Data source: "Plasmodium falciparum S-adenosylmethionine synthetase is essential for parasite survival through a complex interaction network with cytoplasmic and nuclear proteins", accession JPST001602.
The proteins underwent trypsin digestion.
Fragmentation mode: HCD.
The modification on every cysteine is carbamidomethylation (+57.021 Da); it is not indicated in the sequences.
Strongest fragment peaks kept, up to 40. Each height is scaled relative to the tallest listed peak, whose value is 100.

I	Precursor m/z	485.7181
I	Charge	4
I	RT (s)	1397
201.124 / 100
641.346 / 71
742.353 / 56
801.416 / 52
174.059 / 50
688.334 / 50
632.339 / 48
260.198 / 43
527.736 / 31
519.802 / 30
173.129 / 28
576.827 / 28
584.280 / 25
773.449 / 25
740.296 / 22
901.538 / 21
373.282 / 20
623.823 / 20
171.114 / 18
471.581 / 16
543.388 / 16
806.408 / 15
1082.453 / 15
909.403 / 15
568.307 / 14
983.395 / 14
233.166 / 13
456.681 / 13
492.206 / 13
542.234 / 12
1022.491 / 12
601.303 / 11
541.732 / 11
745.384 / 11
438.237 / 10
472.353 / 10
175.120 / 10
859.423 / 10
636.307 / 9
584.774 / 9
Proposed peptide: LFTVSCMHGDMDQKDR (confidence 0.60)
Fragment matches: {"175.120": "y1 +R", "740.296": "y12++", "542.234": "y9-H2O++", "233.166": "a2"}